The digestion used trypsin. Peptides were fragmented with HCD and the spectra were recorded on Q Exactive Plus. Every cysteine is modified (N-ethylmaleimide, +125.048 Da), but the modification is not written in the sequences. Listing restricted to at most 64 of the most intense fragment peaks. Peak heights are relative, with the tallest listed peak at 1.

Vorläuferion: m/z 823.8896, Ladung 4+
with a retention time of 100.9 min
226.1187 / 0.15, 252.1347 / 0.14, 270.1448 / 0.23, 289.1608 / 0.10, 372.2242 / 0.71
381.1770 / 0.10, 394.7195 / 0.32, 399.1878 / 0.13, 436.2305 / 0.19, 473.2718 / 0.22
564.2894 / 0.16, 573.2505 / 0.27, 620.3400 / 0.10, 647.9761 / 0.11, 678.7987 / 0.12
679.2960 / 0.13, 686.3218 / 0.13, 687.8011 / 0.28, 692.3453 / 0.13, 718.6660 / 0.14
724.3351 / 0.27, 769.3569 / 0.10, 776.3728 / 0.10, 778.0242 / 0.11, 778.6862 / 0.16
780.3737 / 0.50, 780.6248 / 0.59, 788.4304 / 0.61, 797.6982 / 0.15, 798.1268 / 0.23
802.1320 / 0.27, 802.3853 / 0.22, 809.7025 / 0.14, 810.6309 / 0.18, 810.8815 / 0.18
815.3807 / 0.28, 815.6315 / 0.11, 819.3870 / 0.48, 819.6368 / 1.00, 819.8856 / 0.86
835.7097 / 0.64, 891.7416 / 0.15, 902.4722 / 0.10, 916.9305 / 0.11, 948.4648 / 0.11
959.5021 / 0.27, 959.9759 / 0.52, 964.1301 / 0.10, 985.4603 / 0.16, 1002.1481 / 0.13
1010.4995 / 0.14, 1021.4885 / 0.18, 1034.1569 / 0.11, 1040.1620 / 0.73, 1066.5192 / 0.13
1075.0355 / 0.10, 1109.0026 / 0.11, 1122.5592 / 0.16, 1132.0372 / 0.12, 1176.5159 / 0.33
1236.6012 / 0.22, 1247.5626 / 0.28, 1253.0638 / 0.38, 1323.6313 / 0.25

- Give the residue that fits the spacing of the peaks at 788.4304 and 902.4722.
  It works out to 114.0418, which fits asparagine (N) (residue mass 114.0429).

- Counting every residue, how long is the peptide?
  A total of 32 residues.

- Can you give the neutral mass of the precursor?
  Using (m/z − 1.00728) × 4, the mass is 3291.529 Da.

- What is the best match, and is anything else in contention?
  1. SSGGGGGGDRNKDQTPIFTHSNYGNPAFTPQK [firm]

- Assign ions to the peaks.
  819.6368	p-17^4+
819.8856	p-17^4+ M+1
1040.1620	y30^3+
372.2242	y3
835.7097	b25^3+
788.4304	y7
780.6248	y30^4+ M+1
959.9759	y17^2+
780.3737	y30^4+
819.3870	p-18^4+
1253.0638	b25^2+
394.7195	y7^2+
687.8011	b15^2+
724.3351	b22^3+
573.2505	b13^2+
802.1320	y31^4+
959.5021	y9
1323.6313	y12
473.2718	y4
1236.6012	y11
802.3853	y31^4+ M+1
778.6862	b23^3+
985.4603	b20^2+
1122.5592	y10
797.6982	b24^3+
226.1187	int(PQ)
891.7416	b27^3+
1010.4995	y18^2+
686.3218	b21^3+
679.2960	b15-17^2+
1002.1481	y28^3+
678.7987	b15-18^2+
1132.0372	y20^2+
916.9305	b19^2+
902.4722	y8
620.3400	y5
964.1301	y26^3+